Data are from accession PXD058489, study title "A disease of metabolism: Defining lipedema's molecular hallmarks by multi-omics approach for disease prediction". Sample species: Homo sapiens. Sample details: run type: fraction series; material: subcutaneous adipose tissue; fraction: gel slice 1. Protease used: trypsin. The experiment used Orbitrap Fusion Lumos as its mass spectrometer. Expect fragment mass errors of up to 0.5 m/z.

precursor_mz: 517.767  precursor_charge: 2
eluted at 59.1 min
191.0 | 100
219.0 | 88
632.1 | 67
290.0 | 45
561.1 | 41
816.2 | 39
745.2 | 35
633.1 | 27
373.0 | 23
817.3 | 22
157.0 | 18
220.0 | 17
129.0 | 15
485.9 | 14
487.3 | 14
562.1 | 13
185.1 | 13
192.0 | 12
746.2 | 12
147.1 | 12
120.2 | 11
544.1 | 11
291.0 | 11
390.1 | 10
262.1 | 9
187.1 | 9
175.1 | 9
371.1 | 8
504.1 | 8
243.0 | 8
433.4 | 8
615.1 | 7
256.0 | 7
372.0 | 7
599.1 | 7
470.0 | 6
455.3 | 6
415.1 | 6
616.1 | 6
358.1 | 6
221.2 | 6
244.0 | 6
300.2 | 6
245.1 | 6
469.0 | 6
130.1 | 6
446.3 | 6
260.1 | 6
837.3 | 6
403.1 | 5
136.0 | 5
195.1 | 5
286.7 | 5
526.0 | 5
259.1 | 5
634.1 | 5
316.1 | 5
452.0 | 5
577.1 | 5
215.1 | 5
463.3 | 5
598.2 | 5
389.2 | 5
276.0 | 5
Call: M(+15.99)AALTQDIR
Est. probability: 90%
Alternatives: none close
Molecular formula: C42H75N13O15S; Calculated monoisotopic mass: 1033.5226 Da; Share of listed intensity explained: 55%; Backbone bonds with an ion: 5 of 8; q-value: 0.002; From protein: Transferrin receptor protein 2 (TFR2, Q9UP52); Residues: 172-180; Organism: Homo sapiens; Precursor neutral mass: 1033.519 Da; Residues whose order the peaks leave open: M1-A2, Q6-I8
Fragment matches: 191.0 is a2, 219.0 is b2, 632.1 is y5, 290.0 is b3, 816.2 is y7, 745.2 is y6, 633.1 is y5+i, 373.0 is y6^2, 817.3 is y7+i, 157.0 is y1-18, 746.2 is y6+i, 262.1 is a3, 175.1 is y1, 504.1 is b5